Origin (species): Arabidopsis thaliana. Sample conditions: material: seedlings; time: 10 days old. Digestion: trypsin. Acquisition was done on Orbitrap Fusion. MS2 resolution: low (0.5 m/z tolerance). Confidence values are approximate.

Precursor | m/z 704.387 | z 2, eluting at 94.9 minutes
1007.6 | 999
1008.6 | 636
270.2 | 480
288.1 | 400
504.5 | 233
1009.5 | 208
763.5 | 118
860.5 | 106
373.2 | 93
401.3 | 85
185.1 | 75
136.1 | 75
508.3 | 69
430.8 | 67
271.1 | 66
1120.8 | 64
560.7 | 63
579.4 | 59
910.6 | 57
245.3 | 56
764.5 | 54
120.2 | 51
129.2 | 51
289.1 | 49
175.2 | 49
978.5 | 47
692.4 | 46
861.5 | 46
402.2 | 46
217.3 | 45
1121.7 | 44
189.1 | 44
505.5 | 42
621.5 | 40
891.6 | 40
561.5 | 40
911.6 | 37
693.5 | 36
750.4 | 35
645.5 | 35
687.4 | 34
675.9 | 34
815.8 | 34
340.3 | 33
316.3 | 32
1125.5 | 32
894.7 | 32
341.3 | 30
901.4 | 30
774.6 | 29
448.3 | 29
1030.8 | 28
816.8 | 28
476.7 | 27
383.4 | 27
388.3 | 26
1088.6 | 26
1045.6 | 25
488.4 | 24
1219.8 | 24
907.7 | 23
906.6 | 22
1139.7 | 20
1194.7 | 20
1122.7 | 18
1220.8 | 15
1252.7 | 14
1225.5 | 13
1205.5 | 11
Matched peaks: 120.2: F immonium, 175.2: y1+, 189.1: b2+, 270.2: b3-H2O+, 288.1: b3+, 373.2: a4+ or y7-H2O++, 383.4: b4-H2O+, 401.3: b4+, 504.5: y9++, 508.3: y4+, 621.5: y5+, 645.5: b6+, 692.4: y6+, 763.5: y7+, 764.5: y7+ isotope, 910.6: y8+, 911.6: y8+ isotope, 1007.6: y9+, 1008.6: y9+ isotope, 1120.8: y10+, 1121.7: y10+ isotope, 1219.8: y11+, 1220.8: y11+ isotope
Top candidate: TSVIPFAAIFEGR
Match confidence: fairly high, 90%
Mods: none
Elemental formula: C66H102N16O18
Calculated monoisotopic mass: 1406.7558 Da
Order not shown by the fragments: T1-S2, F10-G12